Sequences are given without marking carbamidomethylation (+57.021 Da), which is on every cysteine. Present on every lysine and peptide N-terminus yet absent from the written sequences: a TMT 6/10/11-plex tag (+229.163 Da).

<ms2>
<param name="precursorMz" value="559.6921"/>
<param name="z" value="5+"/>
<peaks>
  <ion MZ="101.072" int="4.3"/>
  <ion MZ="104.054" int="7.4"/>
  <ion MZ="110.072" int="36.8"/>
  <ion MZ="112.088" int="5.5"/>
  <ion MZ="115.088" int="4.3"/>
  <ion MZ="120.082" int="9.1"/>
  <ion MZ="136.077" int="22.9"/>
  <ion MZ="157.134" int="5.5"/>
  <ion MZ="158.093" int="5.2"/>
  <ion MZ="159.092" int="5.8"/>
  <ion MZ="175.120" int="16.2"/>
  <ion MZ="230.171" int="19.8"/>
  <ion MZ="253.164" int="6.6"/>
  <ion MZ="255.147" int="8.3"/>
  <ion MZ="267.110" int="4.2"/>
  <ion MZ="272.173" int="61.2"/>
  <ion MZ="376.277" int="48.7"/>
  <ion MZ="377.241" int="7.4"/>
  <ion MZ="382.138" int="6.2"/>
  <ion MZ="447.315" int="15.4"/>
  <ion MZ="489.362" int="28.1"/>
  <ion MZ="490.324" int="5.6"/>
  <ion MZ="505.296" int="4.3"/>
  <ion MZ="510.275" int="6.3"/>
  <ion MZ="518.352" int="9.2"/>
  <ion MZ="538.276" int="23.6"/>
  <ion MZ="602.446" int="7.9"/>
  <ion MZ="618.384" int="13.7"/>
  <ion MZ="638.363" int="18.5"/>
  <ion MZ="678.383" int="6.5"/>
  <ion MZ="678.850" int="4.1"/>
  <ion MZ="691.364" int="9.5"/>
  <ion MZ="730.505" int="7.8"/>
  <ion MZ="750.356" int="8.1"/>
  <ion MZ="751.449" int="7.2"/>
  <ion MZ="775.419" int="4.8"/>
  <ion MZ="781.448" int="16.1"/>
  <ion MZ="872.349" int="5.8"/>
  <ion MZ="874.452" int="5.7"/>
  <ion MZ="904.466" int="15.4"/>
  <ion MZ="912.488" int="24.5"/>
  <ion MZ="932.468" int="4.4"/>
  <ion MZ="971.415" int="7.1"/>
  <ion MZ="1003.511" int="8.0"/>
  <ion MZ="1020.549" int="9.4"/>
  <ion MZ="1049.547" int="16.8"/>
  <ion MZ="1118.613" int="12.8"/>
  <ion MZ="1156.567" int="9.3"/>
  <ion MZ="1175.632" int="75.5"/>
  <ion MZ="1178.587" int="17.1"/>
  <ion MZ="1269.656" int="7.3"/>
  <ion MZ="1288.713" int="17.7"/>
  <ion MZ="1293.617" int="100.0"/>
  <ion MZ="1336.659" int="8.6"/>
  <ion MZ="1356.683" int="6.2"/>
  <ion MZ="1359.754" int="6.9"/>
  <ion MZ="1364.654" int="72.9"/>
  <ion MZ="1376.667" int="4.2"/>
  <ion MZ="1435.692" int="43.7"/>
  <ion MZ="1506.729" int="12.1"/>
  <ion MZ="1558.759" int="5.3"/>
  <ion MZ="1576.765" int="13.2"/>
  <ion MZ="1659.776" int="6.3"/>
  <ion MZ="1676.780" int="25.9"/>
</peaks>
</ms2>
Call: FIQYMHEDAAALGVIRPDHEPR [firm, 99%]
Modified residues: only the fixed ones | Elemental formula: C122[13C]4H193N34[15N]O35S | Theoretical neutral mass: 2793.4224 Da | Precursor mass error: +0.6 ppm | Intensity explained: 68% | Backbone bonds with an ion: 18 of 21 | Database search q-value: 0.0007 | Protein match: Cysteine--tRNA ligase (cysS, Q0KCA9) | Location: 94-115 | Measured neutral mass: 2793.424 Da | Residues the ladder does not order: I15-R16, P17-D18, H19-E20
Fragment ions: [(101.07, "immonium Q"), (104.05, "immonium M"), (110.07, "immonium H"), (112.09, "immonium R-NH3"), (120.08, "immonium F"), (136.08, "immonium Y"), (158.09, "y1-NH3"), (175.12, "y1"), (230.17, "whole tag"), (255.15, "y2-NH3"), (267.11, "int. HE"), (272.17, "y2"), (377.24, "b1"), (382.14, "int. HED"), (490.32, "b2"), (510.28, "y8++"), (538.28, "y4"), (618.38, "b3"), (750.36, "y6"), (781.45, "b4"), (912.49, "b5"), (1049.55, "b6"), (1118.61, "y9"), (1175.63, "y10"), (1178.59, "b7"), (1288.71, "y11"), (1293.62, "b8"), (1336.66, "a9"), (1359.75, "y12"), (1364.65, "b9"), (1435.69, "b10"), (1506.73, "b11")]

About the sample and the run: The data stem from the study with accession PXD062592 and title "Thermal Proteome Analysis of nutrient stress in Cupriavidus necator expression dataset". Sample source (organism): Cupriavidus necator H16. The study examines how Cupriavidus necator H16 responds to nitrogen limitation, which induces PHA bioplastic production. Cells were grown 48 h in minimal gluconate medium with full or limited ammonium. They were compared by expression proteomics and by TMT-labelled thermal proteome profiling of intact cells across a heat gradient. Conditions of this sample: strain: H16; material: cells. The proteins were cleaved with trypsin. Mass spectrometer used: Q Exactive. Peaks come from MaxQuant's processed lists, in which most multiply charged fragments are given as 1+.